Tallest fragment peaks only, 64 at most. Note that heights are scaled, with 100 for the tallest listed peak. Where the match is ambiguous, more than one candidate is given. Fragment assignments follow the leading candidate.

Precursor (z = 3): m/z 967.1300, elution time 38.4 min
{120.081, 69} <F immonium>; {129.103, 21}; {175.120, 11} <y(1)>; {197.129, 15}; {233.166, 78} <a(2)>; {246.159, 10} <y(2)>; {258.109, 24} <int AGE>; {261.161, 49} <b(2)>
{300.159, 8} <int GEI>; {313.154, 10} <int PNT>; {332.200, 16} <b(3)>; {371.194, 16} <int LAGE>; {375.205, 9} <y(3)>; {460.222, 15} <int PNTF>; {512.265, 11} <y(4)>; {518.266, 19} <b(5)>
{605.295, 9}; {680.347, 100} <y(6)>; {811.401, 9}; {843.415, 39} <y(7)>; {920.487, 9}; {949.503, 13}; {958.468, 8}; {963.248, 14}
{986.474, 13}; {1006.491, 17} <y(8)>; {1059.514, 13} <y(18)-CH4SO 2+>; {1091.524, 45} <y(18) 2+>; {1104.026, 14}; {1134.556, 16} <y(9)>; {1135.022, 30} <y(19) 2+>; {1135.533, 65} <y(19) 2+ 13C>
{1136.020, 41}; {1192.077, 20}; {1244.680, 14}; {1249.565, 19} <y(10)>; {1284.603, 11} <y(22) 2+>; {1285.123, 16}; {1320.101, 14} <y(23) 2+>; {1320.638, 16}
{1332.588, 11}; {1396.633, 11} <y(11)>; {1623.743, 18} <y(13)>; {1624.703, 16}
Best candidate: FLAGEISPNTFVNIM[Oxidation]DQYYPAHEAR 0.99
Mods: oxidation on M15
Chemical formula: C131H191N33O40S
Calculated mass: 2898.3647 Da
Bonds covered: 16 of 24
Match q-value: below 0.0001
Source protein: Putative pyruvate formate lyase activating enzyme (SAMN02745219_02347, A0A1M6IJB3)
Position in protein: 242-266
Measured neutral mass: 2898.368 Da
Residues whose order the peaks leave open: F1-L2, G4-E5, P8-V12, N13-I14, P20-A21

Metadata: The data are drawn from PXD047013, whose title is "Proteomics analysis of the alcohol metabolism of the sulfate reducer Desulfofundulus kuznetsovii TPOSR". The sample was obtained from Desulfofundulus sp. TPOSR. Enzyme used for proteolysis: trypsin. Instrument and fragmentation method: Orbitrap Exploris 480, HCD.